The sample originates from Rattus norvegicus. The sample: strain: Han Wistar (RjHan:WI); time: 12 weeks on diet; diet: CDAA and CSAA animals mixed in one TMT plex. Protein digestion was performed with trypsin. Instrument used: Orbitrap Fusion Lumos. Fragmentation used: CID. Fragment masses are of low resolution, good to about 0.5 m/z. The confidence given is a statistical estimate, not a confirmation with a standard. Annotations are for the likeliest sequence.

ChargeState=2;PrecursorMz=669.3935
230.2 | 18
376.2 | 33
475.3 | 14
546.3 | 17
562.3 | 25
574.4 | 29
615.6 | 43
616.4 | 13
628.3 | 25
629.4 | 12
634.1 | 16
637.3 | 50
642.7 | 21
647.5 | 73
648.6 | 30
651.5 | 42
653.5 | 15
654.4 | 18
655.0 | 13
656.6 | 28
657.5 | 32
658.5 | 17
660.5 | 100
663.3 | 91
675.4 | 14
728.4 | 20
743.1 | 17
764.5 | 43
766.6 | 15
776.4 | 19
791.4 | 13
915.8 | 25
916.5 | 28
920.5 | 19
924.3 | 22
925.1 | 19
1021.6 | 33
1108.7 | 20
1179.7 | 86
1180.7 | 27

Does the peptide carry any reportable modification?
Yes. Present: a TMT 6/10/11-plex tag on the N-terminus and a TMT 6/10/11-plex tag on K8.

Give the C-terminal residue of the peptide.
Residue: lysine (K).

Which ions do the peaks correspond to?
- parent-H2O 2+, 660.5
- y(3), 663.3
- y(4), 764.5
- y(7), 1021.6
- y(1), 376.2
- b(4), 574.4
- y(2), 562.3
- y(6), 920.5
- b(6), 776.4
- a(4), 546.3
- b(3), 475.3
- b(5), 675.4

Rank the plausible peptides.
[TMT6plex]-STGVTTWK[TMT6plex]
Match probability: 99%
Alternatives: none in contention

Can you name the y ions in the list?
y1, y2, y3, y4, y6 and y7.

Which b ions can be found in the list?
b3, b4, b5 and b6.

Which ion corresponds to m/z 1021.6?
What appears at m/z 1021.6 is y(7), namely the last 7 residues (TGVTTWK), charge 1+.

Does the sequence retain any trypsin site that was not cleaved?
No.